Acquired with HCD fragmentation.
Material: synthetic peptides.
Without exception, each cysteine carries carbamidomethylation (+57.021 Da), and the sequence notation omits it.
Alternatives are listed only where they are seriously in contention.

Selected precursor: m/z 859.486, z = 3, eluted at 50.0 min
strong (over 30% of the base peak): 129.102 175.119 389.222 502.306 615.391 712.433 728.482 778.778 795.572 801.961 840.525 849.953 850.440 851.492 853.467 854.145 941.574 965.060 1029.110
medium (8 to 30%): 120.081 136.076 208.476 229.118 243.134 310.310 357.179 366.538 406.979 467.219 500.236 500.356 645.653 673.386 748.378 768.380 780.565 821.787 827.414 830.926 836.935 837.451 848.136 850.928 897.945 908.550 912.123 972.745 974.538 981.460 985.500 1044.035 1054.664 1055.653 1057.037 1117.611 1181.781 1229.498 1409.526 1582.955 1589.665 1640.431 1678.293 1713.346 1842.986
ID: LENYKNLVSLGYQLTKPDVILR (prob. 99%)
Modifications: none
Chemical formula: C118H194N30O34
Monoisotopic mass: 2575.4374 Da
Cleavages seen: 15 of 21
Precursor neutral mass: 2575.436 Da
Order not fixed by the main ion series: N6-L7, S9-G11, Y12-Q13, V19-L21
Identified fragments: 615.39 -> y5+; 712.43 -> y6+; 965.06 -> y17++; 941.57 -> y8+; 778.78 -> y20+++; 851.49 -> y15++; 1029.11 -> y18++; 801.96 -> y14++; 175.12 -> y1+; 840.53 -> y7+; 853.47 -> precursor-H2O+++; 821.79 -> y21+++; 974.54 -> b8+; 136.08 -> imm. Y; 357.18 -> b3+; 1054.66 -> y9+; 500.36 -> y4+; 673.39 -> y11++; 243.13 -> b2+